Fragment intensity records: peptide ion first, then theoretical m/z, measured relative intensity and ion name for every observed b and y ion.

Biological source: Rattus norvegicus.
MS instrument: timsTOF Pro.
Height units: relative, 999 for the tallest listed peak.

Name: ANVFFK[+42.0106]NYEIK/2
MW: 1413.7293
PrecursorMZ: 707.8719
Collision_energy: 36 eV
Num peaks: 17
260.197 321 y2
285.156 747 b3
389.239 241 y3
432.224 277 b4
552.303 295 y4
579.293 219 b5
666.346 649 y5
749.398 262 b6
836.451 999 y6
863.441 117 b7
983.520 791 y7
1026.504 139 b8
1130.588 645 y8
1155.547 200 b9
1229.656 219 y9
1268.631 182 b10
1343.699 102 y10

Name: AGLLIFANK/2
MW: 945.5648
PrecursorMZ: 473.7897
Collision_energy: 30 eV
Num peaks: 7
261.156 389 y2
332.193 444 y3
479.261 361 y4
592.345 925 y5
705.429 999 y6
818.513 240 y7
875.535 435 y8

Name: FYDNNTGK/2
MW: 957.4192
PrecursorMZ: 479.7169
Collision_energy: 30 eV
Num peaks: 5
305.182 347 y3
419.225 150 y4
533.268 543 y5
648.295 999 y6
811.358 774 y7

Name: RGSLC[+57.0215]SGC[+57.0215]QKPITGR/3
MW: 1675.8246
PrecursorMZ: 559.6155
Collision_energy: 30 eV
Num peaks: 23
272.166 315 y5++
301.162 28 b3
333.188 147 y3
359.669 196 b7++
414.246 145 b4
439.684 279 b8++
446.272 261 y4
543.325 999 y5
552.285 178 y10++
567.761 219 b10++
574.277 330 b5
632.300 217 y11++
661.309 333 b6
671.420 124 y6
718.330 441 b7
723.353 188 b13++
760.869 142 y14++
799.478 281 y7
878.361 170 b8
959.509 46 y8
1006.419 23 b9
1016.531 300 y9
1134.514 93 b10

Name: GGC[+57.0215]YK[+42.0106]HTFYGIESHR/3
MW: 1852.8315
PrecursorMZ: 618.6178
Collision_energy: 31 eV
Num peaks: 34
264.630 281 y4++
275.081 84 b3
312.178 169 y2
321.172 104 y5++
349.683 303 y6++
373.158 186 b6++
399.210 194 y3
423.682 191 b7++
431.214 278 y7++
438.144 90 b4
497.216 115 b8++
528.253 418 y4
555.272 128 y9++
578.748 200 b9++
607.258 112 b10++
608.250 71 b5
623.802 232 y10++
641.337 238 y5
663.800 112 b11++
698.358 999 y6
708.855 188 y11++
745.309 117 b6
790.386 226 y12++
846.356 92 b7
861.421 271 y7
870.402 199 y13++
898.912 71 y14++
993.425 49 b8
1008.490 96 y8
1109.537 82 y9
1156.488 87 b9
1213.510 74 b10
1246.596 74 y10
1326.594 71 b11

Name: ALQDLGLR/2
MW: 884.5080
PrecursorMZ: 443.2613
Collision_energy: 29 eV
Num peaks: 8
288.203 270 y2
345.224 470 y3
428.214 366 b4
458.309 376 y4
541.298 196 b5
573.336 799 y5
701.394 999 y6
814.478 186 y7

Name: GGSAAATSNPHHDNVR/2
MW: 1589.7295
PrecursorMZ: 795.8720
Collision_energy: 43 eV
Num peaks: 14
274.187 493 y2
388.230 583 y3
415.194 402 b6
503.257 319 y4
516.241 243 b7
640.316 673 y5
717.316 298 b9
874.428 999 y7
951.428 340 b11
988.471 333 y8
1075.503 340 y9
1176.550 62 y10
1203.514 423 b13
1318.625 430 y12

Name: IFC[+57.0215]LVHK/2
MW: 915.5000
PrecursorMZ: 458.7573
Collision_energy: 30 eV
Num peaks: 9
261.160 434 b2
284.172 383 y2
383.240 452 y3
421.190 302 b3
496.324 383 y4
534.274 572 b4
633.343 239 b5
656.355 792 y5
803.423 999 y6